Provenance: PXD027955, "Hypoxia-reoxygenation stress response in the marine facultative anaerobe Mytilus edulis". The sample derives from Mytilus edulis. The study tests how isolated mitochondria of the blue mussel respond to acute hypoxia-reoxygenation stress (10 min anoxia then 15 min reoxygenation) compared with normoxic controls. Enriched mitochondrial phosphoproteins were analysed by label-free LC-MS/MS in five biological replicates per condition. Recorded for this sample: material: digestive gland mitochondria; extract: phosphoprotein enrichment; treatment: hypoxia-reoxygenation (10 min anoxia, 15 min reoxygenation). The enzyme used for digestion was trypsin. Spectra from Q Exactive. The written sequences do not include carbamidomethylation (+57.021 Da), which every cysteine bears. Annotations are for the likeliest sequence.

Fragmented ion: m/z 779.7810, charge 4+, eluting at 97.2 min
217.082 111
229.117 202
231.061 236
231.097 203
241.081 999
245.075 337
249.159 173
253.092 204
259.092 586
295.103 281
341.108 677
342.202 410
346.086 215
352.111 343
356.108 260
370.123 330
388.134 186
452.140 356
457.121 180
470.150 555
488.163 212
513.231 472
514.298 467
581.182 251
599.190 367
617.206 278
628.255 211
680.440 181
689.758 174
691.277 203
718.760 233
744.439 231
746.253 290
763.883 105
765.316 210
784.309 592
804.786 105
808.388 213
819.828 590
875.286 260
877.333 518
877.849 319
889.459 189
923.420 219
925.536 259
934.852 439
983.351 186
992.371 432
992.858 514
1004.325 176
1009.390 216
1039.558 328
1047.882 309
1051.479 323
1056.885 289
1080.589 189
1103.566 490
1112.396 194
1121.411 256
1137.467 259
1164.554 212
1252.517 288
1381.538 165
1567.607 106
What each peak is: 513.231 = y4, 628.255 = y5, 765.316 = y6, 1009.390 = y8, 1137.467 = y9, 1252.517 = y10, 1381.538 = y11, 691.277 = y11 2+, 1567.607 = y13, 784.309 = y13 2+, 819.828 = y14 2+, 877.333 = y15 2+, 934.852 = y16 2+, 992.371 = y17 2+, 1056.885 = y18 2+, 1121.411 = y19 2+, 488.163 = b5, 617.206 = b6, 746.253 = b7, 875.286 = b8, 1004.325 = b9, 983.351 = y17-H2O 2+, 1047.882 = y18-H2O 2+, 1112.396 = y19-H2O 2+, 341.108 = b4-H2O, 470.150 = b5-H2O, 599.190 = b6-H2O, 217.082 = int DE-CO, 231.061 = int DD, 231.097 = int EE-CO, 241.081 = int EE-H2O, 245.075 = int DE, 253.092 = int HD, 259.092 = int EE, 346.086 = int DDD, 370.123 = int EEE-H2O, 388.134 = int EEE
Candidate peptides:
#1 EGGDEEEEEEDDDAGEEDKDEHDHDEL	very high, 99%
Formula: C120H170N32O66; Calculated monoisotopic mass: 3115.0930 Da; Cleavages seen: 17 of 26; Protein: Calreticulin (MEDL_18512, A0A8S3R7D4); Protein positions: 386-412; Precursor neutral mass: 3115.095 Da; Order not shown by the fragments: E1-E5, G15-E16, D20-E21, H24-L27